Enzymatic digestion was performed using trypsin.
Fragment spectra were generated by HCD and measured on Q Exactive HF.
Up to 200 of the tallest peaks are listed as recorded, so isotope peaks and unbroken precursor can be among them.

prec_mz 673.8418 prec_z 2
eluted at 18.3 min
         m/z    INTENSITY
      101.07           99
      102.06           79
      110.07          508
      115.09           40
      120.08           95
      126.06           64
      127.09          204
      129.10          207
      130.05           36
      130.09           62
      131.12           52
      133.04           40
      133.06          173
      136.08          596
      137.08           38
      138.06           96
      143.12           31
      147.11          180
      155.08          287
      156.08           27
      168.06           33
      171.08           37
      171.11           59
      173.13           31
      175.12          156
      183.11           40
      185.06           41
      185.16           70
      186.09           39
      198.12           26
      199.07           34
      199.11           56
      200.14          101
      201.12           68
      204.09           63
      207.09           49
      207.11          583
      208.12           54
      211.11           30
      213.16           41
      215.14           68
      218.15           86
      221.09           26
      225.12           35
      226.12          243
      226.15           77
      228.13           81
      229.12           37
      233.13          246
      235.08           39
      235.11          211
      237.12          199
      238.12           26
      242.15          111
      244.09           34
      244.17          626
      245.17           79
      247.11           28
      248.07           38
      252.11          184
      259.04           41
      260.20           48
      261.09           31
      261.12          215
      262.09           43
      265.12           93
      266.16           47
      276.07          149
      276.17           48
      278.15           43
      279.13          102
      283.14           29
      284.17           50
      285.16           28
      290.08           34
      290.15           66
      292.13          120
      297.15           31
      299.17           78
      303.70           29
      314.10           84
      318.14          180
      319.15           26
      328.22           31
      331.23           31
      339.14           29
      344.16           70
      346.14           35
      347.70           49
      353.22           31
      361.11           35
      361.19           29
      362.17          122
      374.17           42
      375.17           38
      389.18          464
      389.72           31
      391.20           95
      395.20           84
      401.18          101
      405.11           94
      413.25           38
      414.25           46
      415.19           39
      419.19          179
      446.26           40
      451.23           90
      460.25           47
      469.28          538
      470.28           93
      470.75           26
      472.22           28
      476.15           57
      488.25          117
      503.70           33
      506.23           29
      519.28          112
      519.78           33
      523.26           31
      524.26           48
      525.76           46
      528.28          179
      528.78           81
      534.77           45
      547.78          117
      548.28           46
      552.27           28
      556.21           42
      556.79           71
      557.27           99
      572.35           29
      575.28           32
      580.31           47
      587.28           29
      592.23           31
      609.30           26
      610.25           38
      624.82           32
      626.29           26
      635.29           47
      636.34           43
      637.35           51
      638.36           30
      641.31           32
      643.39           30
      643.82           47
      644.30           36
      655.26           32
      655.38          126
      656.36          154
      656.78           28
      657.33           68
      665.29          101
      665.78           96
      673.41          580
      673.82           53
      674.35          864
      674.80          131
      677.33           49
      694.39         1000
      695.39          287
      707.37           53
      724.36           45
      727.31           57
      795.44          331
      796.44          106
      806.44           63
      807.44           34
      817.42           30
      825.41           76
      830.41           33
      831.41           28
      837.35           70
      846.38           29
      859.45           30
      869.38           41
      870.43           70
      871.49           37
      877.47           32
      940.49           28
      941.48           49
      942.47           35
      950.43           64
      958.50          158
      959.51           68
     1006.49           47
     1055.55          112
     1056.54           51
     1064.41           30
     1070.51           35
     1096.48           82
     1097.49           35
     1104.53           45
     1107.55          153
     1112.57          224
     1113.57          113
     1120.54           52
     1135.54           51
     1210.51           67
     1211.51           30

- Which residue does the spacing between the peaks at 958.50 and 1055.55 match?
  The gap amounts to 97.05; the matching residue is proline (P) at residue mass 97.05.

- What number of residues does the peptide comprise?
  The peptide is 12 residues long.

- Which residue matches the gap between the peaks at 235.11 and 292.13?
  Peak-to-peak difference 57.02; matches glycine (G), residue mass 57.02.

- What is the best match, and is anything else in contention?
  * AYGPYTPQPQPK (prob. 99%)

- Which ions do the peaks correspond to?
  Q immonium	101.07
int GP-CO	127.09
y1-H2O	129.10
y1-NH3	130.09
Y immonium	136.08
Y immonium 13C	137.08
y1	147.11
int GP	155.08
int TP-CO	171.11
int PQ-CO	198.12
int TP	199.11
a2	207.11
a2 13C	208.12
int YG	221.09
int PQ	226.12
y2-H2O	226.15
int PY-CO	233.13
b2	235.11
int YT-CO	237.12
y2	244.17
y2 13C	245.17
int YT-H2O	247.11
int PY	261.12
int YT	265.12
b3	292.13
int YGP	318.14
int YGP 13C	319.15
y6^2	347.70
a4	361.19
int PYT	362.17
b4	389.18
int GPYT	419.19
int PQPQ	451.23
y4	469.28
y4 13C	470.28
y8-H2O^2	470.75
y9-H2O^2	519.28
y9-H2O^2 13C	519.78
y9^2	528.28
y9^2 13C	528.78
y10-H2O^2	547.78
int PQPQP	548.28
y10^2	556.79
y5-NH3	580.31
int PYTPQ	587.28
b6-H2O	635.29
y6	694.39
y6 13C	695.39
y7	795.44
y7 13C	796.44
y8-H2O	940.49
y8-NH3	941.48
y8	958.50
y9	1055.55
y10	1112.57
y10 13C	1113.57